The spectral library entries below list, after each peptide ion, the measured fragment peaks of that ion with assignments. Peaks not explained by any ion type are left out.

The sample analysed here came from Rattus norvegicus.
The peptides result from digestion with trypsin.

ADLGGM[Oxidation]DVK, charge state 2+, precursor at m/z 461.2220
129.103 425 y1-H2O
130.087 268 y1-NH3
147.113 433 y1
159.077 593 a2
187.072 500 b2
246.181 685 y2
262.086 141 int(GGM[Oxidation])
320.091 132 int(GM[Oxidation]D)
361.209 144 y3
377.113 354 int(GGM[Oxidation]D)
501.268 182 y5-CH4SO
558.289 999 y6-CH4SO
565.267 193 y5
622.287 830 y6
671.372 345 y7-CH4SO
735.371 132 y7
786.396 69 y8-CH4SO
Posterior probability: 0.99